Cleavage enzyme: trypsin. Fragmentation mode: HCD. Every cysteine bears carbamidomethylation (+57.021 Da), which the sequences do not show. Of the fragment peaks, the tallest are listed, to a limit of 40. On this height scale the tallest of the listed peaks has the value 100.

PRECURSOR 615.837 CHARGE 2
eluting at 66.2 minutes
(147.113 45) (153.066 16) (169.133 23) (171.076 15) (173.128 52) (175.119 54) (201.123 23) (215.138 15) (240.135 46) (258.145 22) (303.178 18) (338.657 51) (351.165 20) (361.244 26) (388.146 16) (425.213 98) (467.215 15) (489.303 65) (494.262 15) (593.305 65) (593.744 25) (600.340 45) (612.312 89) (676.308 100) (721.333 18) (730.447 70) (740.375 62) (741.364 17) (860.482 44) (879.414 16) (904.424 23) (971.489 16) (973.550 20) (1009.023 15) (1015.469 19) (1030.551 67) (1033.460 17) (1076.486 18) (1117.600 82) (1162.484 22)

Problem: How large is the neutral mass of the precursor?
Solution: 1229.659 Da, from (m/z − 1.00728) × 2.

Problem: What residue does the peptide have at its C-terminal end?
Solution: K, lysine.

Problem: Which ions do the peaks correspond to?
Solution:
147.113 y1 +K
361.244 y3 +TL
489.303 y5 +GA
730.447 y7 +IQ
1030.551 y10 +GNE
1117.600 y11 +S
201.123 b2 +LS
258.145 b3 +G
971.489 b10
600.340 y6-NH3
240.135 b3-H2O
173.128 a2
388.146 internal SGNE

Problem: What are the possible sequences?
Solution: LSGNEIQGATLK
Est. probability: 99%

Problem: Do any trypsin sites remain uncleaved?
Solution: There are none.

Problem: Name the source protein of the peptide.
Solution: histidine kinase (kdpD, Q6MLZ7, Bdellovibrio bacteriovorus), residues 496 to 507.